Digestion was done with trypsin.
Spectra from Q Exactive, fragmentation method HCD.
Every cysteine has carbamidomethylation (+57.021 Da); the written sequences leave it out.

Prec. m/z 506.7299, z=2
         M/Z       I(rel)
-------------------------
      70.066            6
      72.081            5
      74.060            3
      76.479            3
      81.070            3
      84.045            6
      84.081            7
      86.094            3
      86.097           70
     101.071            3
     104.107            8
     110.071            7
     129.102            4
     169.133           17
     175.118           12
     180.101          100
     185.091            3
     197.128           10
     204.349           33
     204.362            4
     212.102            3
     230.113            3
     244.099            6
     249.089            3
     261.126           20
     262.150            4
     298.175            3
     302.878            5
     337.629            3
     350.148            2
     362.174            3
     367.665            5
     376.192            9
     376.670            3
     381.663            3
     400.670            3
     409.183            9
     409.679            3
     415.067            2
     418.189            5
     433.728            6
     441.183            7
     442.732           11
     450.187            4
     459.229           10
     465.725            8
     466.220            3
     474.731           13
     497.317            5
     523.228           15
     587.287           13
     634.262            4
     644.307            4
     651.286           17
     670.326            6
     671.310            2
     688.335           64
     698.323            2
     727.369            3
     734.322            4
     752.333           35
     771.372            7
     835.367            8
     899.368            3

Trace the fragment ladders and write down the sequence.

The neutral mass is 1011.445 Da for the 2+ precursor at m/z 506.7299.

With water plus a proton (19.018) as the starting point, the y ladder from the C-terminus reads:
y1 175.118: +156.100 = R
y2 262.150: +87.032 = S
y3 376.192: +114.042 = N
y4 523.228: +147.036 = M(+15.99)
y5 651.286: +128.058 = Q
y6 752.333: +101.047 = T
y7 899.368: +147.035 = M(+15.99)
Whole peptide (MH+) minus the last y ion: 113.08 = L/I

We read the b series from the N-terminus, starting from a proton (1.007):
b2 261.126: +260.119 = a gap, perhaps L/I + M(+15.99), or P + Y
b3 362.174: +101.048 = T

LM(+15.99)TQM(+15.99)NSR is the matched peptide, and its calculated mass is 1011.448 Da. The steps do not tell L from I, so the letters chosen there are not shown by the ladders.

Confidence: firm, 99%
Fragment ions: imm. L/I (86.097), y6-CH4SO (688.335), y6 (752.333), b2 (261.126), y5 (651.286), y4 (523.228), p-CH4SO^2+ (474.731), y5-CH4SO (587.287), y1 (175.118), b2-CH4SO (197.128), y4-CH4SO (459.229), y3 (376.192), y7-CH4SO (835.367), y7-H2O^2+ (441.183), imm. Q-NH3 (84.045), y7-CH4SO^2+ (418.189), y6-H2O^2+ (367.665), y2 (262.150), y6-H2O (734.322), y5-NH3 (634.262), y7^2+ (450.187), b3 (362.174), y6^2+ (376.670), y7 (899.368), imm. T (74.060), b3-CH4SO (298.175), imm. Q (101.071)